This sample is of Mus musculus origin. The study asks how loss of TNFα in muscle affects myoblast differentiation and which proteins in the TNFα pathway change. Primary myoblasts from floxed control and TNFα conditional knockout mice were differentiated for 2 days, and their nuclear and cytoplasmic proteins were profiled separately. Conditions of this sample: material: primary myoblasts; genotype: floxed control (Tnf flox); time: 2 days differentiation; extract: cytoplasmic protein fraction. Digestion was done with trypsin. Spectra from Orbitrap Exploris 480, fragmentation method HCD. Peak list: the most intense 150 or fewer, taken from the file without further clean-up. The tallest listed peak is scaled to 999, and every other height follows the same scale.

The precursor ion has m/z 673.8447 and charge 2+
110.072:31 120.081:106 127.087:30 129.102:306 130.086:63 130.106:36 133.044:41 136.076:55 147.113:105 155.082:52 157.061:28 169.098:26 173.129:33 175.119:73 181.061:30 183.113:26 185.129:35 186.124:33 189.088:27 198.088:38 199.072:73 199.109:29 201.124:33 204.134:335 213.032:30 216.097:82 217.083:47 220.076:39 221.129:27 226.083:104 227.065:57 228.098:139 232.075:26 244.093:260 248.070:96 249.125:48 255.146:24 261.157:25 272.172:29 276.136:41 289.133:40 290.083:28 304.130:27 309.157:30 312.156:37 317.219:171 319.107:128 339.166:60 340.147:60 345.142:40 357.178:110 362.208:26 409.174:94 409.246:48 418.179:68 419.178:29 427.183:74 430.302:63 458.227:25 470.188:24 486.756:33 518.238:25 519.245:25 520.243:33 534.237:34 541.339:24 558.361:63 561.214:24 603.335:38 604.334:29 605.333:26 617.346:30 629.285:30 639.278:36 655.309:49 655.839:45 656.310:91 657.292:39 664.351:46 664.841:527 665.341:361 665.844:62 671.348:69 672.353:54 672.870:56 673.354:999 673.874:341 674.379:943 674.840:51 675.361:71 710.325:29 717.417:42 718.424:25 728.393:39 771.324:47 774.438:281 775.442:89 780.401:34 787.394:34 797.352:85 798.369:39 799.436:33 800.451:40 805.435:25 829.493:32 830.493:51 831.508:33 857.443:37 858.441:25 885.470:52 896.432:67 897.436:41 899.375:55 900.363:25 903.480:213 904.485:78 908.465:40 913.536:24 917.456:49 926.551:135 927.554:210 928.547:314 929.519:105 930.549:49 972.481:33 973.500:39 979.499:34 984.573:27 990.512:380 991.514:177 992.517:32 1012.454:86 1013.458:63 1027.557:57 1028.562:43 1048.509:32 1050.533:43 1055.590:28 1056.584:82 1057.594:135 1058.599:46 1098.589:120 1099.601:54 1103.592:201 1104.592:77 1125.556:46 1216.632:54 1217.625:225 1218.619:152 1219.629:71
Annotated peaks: 129.10 y1-H2O, 130.09 y1-NH3, 130.11 y1-H2O M+1, 147.11 y1, 173.13 int LS-CO, 183.11 int LS-H2O, 186.12 y2-H2O, 189.09 int SE-CO, 199.07 int SE-H2O, 201.12 int LS, 204.13 y2, 216.10 a2, 217.08 int SE, 226.08 b2-H2O, 227.07 b2-NH3, 244.09 b2, 317.22 y3, 339.17 b3-H2O, 340.15 b3-NH3, 345.14 int TDQ, 357.18 b3, 427.18 b4-NH3, 430.30 y4, 458.23 int TDQL, 486.76 y9-H2O 2+, 541.34 y5-NH3, 558.36 y5, 664.84 precursor-H2O 2+, 665.34 precursor-H2O 2+ M+1, 665.84 precursor-H2O 2+ M+2, 771.32 b7-H2O, 774.44 y7, 775.44 y7 M+1, 885.47 y8-H2O, 899.38 b8-H2O, 900.36 b8-NH3, 903.48 y8, 904.49 y8 M+1, 990.51 y9, 991.51 y9 M+1, 992.52 y9 M+2, 1012.45 b9-H2O, 1013.46 b9-H2O M+1, 1103.59 y10, 1104.59 y10 M+1
Candidate sequences: {"QDLSETDQLLGK": 0.99}
Elemental formula: C56H95N15O23
Intensity explained: 40%
Cleavages seen: 9 of 11
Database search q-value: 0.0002
Source protein: [F-actin]-monooxygenase MICAL1 (Mical1, Q8VDP3)
Position in protein: 311-322
Organism: Mus musculus
Neutral mass: 1345.675 Da
Residues whose order the peaks leave open: Q1-D2, T6-D7
Further peaks fit a co-eluting peptide: KC[Carbamidomethyl]EPIIMTVPR/2 at m/z 672.36, with 175.12 y1, 272.17 y2, 289.13 b2, 418.18 b3, 829.49 y7, 926.55 y8, 1055.59 y9